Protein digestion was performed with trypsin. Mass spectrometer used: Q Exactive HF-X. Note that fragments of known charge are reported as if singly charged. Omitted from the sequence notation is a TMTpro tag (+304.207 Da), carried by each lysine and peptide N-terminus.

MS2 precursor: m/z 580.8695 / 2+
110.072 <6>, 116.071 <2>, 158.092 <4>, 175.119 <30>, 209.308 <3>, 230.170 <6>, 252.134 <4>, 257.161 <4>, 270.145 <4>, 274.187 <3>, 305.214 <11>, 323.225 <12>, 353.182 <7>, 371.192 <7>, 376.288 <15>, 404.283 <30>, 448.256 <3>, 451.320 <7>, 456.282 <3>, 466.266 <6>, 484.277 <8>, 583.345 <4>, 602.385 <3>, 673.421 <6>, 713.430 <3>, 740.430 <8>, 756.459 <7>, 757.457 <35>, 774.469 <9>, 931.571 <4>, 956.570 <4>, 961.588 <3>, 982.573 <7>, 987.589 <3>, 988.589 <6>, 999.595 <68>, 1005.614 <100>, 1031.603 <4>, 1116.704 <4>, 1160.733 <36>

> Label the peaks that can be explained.
175.119: y1 +R
274.187: y2 +V
757.457: y7
404.283: b1 +V
602.385: b3 +PT
673.421: b4 +A
774.469: b5 +T
158.092: y1-NH3
257.161: y2-NH3
740.430: y7-NH3
756.459: b5-H2O
376.288: a1
1160.733: precursor
252.134: internal-PTA-H2O
270.145: internal-PTA
371.192: internal-PTAT
484.277: internal-PTATL
583.345: internal-PTATLV
305.214: intact tag

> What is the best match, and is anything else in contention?
1) VPTATLVR [99%]

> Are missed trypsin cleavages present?
Missed cleavages: none.